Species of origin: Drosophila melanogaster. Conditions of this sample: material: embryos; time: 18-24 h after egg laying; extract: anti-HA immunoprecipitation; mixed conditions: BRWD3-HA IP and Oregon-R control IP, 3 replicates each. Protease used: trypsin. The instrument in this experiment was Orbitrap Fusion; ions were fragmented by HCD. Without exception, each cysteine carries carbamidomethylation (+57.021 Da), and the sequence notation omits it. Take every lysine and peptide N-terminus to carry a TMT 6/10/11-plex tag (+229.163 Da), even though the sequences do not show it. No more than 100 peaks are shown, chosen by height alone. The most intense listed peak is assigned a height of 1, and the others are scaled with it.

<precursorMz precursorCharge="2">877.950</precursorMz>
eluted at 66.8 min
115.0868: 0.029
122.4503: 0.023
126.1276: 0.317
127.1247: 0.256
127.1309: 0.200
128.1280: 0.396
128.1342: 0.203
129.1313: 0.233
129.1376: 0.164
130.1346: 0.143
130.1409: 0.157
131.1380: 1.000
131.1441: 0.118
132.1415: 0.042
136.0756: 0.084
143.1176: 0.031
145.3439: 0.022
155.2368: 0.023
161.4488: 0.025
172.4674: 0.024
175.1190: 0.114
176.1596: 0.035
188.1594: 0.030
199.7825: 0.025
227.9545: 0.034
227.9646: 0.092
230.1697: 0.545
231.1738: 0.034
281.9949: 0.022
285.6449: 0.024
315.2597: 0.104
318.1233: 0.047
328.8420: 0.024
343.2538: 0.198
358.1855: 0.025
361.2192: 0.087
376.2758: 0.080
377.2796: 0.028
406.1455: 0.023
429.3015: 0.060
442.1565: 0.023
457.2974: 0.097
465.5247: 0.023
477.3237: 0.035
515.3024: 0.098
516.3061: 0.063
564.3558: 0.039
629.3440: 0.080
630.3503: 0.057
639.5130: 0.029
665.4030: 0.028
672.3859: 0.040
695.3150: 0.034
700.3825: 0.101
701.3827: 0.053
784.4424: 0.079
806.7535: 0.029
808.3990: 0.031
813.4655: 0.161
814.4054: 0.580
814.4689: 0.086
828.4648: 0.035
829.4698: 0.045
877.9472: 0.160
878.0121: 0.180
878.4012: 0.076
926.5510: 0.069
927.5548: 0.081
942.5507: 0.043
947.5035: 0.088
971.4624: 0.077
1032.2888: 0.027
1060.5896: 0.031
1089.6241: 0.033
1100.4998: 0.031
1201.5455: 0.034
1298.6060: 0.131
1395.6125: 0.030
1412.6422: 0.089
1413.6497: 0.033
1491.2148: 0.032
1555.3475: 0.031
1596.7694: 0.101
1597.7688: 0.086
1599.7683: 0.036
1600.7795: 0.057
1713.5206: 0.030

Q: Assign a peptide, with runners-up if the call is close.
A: LNPTEYLTSTACR
Confidence in the match: 99%
Alternative assignments: none

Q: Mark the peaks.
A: 126.1276 = tag reporter, 127.1247 = tag reporter, 127.1309 = tag reporter, 128.1280 = tag reporter, 128.1342 = tag reporter, 129.1313 = tag reporter, 129.1376 = tag reporter, 130.1346 = tag reporter, 130.1409 = tag reporter, 131.1380 = tag reporter, 131.1441 = tag reporter, 132.1415 = tag reporter isotope, 136.0756 = Y immonium, 175.1190 = y1, 230.1697 = whole tag, 231.1738 = whole tag isotope, 315.2597 = a1, 318.1233 = y2-NH3, 343.2538 = b1, 429.3015 = a2, 457.2974 = b2, 695.3150 = y6, 784.4424 = b5, 808.3990 = y7, 877.9472 = precursor^2+, 947.5035 = b6, 971.4624 = y8, 1060.5896 = b7, 1100.4998 = y9, 1201.5455 = y10, 1298.6060 = y11, 1395.6125 = y12-NH3, 1412.6422 = y12, 1413.6497 = y12 isotope